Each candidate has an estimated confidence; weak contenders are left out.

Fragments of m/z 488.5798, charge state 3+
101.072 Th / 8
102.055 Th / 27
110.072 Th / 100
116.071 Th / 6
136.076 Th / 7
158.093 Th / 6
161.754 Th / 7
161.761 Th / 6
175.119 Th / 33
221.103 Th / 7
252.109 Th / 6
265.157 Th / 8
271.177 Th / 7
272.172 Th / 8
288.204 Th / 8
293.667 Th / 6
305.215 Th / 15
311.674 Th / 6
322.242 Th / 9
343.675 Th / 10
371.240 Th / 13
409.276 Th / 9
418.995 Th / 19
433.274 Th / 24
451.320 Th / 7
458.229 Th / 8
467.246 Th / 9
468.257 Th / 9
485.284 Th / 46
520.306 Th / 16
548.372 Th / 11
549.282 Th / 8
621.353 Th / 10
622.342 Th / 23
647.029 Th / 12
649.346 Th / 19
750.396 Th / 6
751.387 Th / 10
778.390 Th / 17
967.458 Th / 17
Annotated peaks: 175.119 -> y1, 288.204 -> y2, 549.282 -> y4, 343.675 -> y5(2+), 433.274 -> b1, 520.306 -> b2, 649.346 -> b3, 778.390 -> b4, 458.229 -> b5(2+), 158.093 -> y1-17, 271.177 -> y2-17, 371.240 -> y3-64, 485.284 -> y4-64, 622.342 -> y5-64, 311.674 -> y5-64(2+), 751.387 -> y6-64, 967.458 -> y8-64, 621.353 -> a3, 750.396 -> a4, 467.246 -> precursor-64(3+), 252.109 -> internal-HN, 101.072 -> imm. Q, 102.055 -> imm. E, 110.072 -> imm. H, 305.215 -> tag ion
Ranked matches:
#1 (+304.21)-QSEEHNM(+15.99)LR, probability 0.99
PTMs: a TMTpro tag on the N-terminus and oxidation on M7
Intensity explained: 78%
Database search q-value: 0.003
Taxon: Homo sapiens

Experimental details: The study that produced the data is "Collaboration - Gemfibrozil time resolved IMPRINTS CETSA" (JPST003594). Taxonomy: Homo sapiens. Conditions of this sample: strain: PC3; fraction: 18. The digesting enzyme was trypsin. Run on Q Exactive, fragmented with HCD.